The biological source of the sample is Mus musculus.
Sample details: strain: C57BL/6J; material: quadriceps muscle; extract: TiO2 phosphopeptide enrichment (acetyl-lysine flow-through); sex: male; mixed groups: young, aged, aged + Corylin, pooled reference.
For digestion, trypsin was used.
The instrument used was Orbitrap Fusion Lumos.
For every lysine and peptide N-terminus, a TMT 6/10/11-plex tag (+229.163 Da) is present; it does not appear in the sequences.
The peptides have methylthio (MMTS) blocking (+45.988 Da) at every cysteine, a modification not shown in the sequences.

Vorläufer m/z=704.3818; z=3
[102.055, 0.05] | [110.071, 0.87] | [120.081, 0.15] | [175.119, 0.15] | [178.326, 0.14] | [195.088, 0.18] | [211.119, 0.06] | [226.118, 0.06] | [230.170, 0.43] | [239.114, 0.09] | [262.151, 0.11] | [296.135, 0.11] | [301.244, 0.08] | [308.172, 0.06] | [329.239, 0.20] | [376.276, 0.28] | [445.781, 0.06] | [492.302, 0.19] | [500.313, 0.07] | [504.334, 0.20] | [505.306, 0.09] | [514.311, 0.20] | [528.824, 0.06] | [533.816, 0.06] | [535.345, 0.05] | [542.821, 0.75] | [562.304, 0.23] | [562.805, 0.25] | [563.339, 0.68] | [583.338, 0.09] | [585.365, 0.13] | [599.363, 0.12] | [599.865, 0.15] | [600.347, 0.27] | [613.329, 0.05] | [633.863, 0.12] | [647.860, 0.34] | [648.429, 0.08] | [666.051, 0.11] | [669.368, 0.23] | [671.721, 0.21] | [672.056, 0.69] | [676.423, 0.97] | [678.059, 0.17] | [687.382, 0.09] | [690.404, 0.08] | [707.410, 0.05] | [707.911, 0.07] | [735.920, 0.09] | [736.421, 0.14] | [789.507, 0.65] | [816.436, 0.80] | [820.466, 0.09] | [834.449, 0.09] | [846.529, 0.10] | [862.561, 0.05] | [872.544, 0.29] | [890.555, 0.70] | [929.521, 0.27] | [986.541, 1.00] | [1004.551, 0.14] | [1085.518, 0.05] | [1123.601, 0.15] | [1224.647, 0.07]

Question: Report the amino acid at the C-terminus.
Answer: Arginine (R)

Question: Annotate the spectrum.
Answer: y1 +R at 175.119; y2 +S at 262.151; y6 at 600.347; b1 +V at 329.239; b2 +Y at 492.302; b3 +A at 563.339; b4 +I at 676.423; b5 +L at 789.507; b6 +T at 890.555; b7 2+ +H at 514.311; b8 2+ +G at 542.821; b9 2+ +I at 599.363; y7-H3PO4 at 669.368; y8-H3PO4 at 816.436; y9-H3PO4 at 929.521; y10-H3PO4 at 986.541; y11-H3PO4 at 1123.601; y11-H3PO4 2+ at 562.304; y12-H3PO4 at 1224.647; b6-H2O at 872.544; b7-H2O 2+ at 505.306; b8-H2O 2+ at 533.816; b11-H3PO4 2+ at 707.410; b12-H3PO4 2+ at 735.920; a1 at 301.244; a3 at 535.345; a4 at 648.429; a6 at 862.561; parent-H3PO4 3+ at 671.721; internal HG at 195.088; internal TH-CO at 211.119; internal GPA at 226.118; internal TH at 239.114; internal THG at 296.135; internal HGI at 308.172; imm. H at 110.071; imm. F at 120.081; tag ion at 230.170; y11-H3PO4 2+ iso1 at 562.805; b9 2+ iso1 at 599.865; b11-H3PO4 2+ iso1 at 707.911; b12-H3PO4 2+ iso1 at 736.421

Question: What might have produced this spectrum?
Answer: VYAILTHGIFS[Phospho]GPAISR (confident, 99%)

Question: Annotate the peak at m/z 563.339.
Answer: Ion b3 is the peak at m/z 563.339: the first 3 residues (VYA), charge 1+.